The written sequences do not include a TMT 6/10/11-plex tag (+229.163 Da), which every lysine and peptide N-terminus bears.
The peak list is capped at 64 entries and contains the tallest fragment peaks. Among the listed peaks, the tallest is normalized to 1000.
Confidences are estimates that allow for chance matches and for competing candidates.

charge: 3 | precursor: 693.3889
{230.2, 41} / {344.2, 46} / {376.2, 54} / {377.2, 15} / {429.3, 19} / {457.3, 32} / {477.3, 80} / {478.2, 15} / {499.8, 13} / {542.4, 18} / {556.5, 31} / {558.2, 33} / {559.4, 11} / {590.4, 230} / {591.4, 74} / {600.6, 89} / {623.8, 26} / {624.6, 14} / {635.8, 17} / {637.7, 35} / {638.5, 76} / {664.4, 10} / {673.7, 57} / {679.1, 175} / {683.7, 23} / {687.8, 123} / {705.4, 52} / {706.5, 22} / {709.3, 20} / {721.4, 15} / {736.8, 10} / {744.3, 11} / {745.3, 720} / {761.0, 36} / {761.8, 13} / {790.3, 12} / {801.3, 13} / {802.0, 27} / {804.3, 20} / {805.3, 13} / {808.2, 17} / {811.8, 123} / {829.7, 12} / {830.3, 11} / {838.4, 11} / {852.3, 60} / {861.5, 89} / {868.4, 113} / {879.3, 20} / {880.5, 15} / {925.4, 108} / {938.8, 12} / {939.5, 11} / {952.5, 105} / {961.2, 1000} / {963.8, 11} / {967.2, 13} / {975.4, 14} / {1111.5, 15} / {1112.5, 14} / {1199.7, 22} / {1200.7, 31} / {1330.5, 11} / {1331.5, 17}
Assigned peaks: no assignments
Plausible peptides: no peptide assigned
Measured neutral mass: 2077.145 Da

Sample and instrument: Species sampled: Homo sapiens. The sample: material: nuclear lysate; extract: streptavidin enrichment of biotin-tagged chromatin proteins. Enzyme used for proteolysis: trypsin. Setup: LTQ Orbitrap, CID. Fragment masses are of low resolution, good to about 0.5 m/z.